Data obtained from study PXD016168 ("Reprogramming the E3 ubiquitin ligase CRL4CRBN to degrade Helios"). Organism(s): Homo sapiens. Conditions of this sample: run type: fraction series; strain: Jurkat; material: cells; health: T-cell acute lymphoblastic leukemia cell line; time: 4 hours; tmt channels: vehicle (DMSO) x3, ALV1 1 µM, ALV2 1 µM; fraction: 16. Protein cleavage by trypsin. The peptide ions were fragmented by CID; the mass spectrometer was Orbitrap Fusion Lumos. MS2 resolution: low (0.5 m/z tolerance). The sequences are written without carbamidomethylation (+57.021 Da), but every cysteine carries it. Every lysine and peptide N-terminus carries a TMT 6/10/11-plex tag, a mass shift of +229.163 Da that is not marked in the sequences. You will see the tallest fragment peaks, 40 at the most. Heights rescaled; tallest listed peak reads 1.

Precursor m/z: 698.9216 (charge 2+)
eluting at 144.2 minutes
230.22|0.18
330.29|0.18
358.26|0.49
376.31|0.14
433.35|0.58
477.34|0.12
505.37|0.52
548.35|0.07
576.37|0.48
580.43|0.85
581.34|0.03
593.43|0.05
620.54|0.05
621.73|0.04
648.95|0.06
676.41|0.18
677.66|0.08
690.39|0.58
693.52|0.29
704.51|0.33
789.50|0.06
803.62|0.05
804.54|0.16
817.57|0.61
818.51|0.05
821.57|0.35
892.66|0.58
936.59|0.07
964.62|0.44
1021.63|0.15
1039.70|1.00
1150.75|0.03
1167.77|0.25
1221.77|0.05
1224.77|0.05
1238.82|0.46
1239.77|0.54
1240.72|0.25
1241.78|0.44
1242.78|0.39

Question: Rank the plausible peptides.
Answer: QFAQLFGK
Confidence: near certain

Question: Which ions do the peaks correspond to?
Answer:
* 330.29 = a1
* 358.26 = b1
* 376.31 = y1
* 433.35 = y2
* 477.34 = a2
* 505.37 = b2
* 548.35 = a3
* 576.37 = b3
* 580.43 = y3
* 581.34 = y3 isotope
* 676.41 = y4-NH3 or a4
* 690.39 = precursor-H2O++
* 693.52 = y4
* 704.51 = b4
* 789.50 = a5
* 803.62 = y5-H2O
* 804.54 = y5-NH3
* 817.57 = b5
* 818.51 = b5 isotope
* 821.57 = y5
* 892.66 = y6
* 936.59 = a6
* 964.62 = b6
* 1021.63 = b7
* 1039.70 = y7

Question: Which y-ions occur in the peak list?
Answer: y1, y2, y3, y4, y5, y6 and y7.

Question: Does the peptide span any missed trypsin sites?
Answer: None present.